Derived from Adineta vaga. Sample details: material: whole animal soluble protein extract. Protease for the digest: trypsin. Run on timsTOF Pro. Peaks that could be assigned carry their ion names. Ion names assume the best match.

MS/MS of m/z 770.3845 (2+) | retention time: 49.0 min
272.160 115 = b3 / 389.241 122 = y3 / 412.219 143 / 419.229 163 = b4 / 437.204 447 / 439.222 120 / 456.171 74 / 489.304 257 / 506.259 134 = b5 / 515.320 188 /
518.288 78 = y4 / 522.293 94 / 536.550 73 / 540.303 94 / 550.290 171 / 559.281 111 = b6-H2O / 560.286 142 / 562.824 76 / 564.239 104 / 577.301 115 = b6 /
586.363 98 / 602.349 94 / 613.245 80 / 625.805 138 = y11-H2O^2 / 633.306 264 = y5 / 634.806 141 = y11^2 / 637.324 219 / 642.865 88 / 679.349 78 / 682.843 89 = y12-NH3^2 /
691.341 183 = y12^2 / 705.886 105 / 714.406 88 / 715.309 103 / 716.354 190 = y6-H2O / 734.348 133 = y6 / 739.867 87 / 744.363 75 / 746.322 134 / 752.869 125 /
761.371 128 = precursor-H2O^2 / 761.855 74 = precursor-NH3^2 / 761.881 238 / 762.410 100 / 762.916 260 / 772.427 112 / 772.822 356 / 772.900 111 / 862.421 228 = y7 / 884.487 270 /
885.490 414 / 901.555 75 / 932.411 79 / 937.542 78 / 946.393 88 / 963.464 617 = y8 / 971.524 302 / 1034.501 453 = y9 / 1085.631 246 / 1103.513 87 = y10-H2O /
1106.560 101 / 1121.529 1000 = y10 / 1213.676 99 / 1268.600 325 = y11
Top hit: TGLFSATQTDELEK
P(correct): 99%
Mods: none
Calculated monoisotopic mass: 1538.7464 Da
Precursor mass error: +5.2 ppm
Bonds covered: 10 of 13
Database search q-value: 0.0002
Residues the ladder does not order: T1-G2, L12-K14